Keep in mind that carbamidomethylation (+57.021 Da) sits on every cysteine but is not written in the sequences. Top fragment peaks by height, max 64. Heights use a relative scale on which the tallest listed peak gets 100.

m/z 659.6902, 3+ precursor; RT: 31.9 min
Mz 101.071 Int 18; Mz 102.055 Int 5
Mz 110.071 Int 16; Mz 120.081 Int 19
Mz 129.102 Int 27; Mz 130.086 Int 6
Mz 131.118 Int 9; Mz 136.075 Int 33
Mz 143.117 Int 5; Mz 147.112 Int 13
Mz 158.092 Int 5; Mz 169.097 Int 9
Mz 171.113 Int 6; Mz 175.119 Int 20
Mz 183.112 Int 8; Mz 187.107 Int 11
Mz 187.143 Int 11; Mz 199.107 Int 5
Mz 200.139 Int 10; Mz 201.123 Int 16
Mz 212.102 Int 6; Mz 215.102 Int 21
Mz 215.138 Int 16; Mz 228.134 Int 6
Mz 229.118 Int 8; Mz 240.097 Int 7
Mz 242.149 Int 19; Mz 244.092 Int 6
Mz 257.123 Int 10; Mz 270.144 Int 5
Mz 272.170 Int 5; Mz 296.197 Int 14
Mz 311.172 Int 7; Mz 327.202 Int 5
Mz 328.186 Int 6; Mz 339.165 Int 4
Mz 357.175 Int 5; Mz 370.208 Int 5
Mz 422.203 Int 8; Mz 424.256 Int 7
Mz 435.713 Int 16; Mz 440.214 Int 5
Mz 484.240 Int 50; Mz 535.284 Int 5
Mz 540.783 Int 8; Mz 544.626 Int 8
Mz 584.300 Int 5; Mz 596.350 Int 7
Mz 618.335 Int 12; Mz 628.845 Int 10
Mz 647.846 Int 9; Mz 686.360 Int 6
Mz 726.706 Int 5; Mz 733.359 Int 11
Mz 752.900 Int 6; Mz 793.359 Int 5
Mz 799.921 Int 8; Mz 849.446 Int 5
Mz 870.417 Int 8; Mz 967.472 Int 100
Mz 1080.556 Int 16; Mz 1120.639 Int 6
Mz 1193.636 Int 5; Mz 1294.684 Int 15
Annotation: y1 = 175.119; y4 = 618.335; y5 = 733.359; y6 = 870.417; y6^2+ = 435.713; y7 = 967.472; y7^2+ = 484.240; y8 = 1080.556; y8^2+ = 540.783; y9 = 1193.636; y10 = 1294.684; y10^2+ = 647.846; b2 = 215.102; b3 = 328.186; b5 = 584.300; y1-NH3 = 158.092; y12-NH3^2+ = 752.900; a2 = 187.107; internal VT-H2O = 183.112; internal TI-CO = 187.143; internal QV-CO = 200.139; internal VT = 201.123; internal TI = 215.138; internal QV = 228.134; internal DL = 229.118; internal LQ = 242.149; internal QQ = 257.123; internal DLQ = 357.175; internal LQQ = 370.208; internal PHDEWK = 793.359; imm. Q = 101.071; imm. E = 102.055; imm. H = 110.071
Top candidate: VDLQQVTIIPHDEWKR - 99%
Modifications: none
Theoretical neutral mass: 1976.0480 Da
Mass error: +0.4 ppm
Share of listed intensity explained: 64%
Bonds covered: 11 of 15
Source protein: Cilia- and flagella- associated protein 210 (CFAP210, Q0VFZ6)
Residues: 42-57
Taxon: Homo sapiens
Observed mass: 1976.049 Da

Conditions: The sample under study is from Homo sapiens. Digested with trypsin. Ions fragmented via HCD.